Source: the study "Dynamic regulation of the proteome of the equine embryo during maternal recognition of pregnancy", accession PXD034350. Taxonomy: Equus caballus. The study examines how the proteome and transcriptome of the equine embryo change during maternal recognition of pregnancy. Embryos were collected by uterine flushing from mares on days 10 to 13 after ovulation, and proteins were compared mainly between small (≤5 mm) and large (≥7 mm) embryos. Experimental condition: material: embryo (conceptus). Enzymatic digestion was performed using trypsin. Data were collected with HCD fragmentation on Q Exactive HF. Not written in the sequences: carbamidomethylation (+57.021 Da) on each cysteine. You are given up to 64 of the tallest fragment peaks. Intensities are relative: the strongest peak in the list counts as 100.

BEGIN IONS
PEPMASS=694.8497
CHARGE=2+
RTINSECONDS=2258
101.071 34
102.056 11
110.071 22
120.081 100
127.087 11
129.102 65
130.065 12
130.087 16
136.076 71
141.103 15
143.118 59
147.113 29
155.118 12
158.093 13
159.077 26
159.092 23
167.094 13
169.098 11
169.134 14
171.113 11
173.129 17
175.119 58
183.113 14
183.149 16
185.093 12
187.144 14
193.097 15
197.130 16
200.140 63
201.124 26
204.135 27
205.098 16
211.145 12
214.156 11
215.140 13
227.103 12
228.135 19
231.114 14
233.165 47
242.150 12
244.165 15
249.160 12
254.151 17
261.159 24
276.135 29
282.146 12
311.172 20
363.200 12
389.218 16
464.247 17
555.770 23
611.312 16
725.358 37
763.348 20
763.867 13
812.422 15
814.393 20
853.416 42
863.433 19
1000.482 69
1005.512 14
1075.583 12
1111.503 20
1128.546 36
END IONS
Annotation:
y1 +R: 175.119
y3 +ST: 363.200
y4 +T: 464.247
y5 +F: 611.312
y6 +N: 725.358
y7 +Q: 853.416
y8 +F: 1000.482
y9 +Q: 1128.546
b2 +IF: 261.159
b3 +Q: 389.218
y1-NH3: 158.093
y9-NH3: 1111.503
y9-H2O++: 555.770
a2: 233.165
Q immonium: 101.071
F immonium: 120.081
Putative peptide: IFQFQNFTSTR
Match confidence: 0.99
PTMs: none | Chemical formula: C64H93N17O18 | Calculated monoisotopic mass: 1387.6884 Da | Mass error: -2.6 ppm | Intensity explained: 37% | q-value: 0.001 | Residues the ladder does not order: I1-F2, S9-T10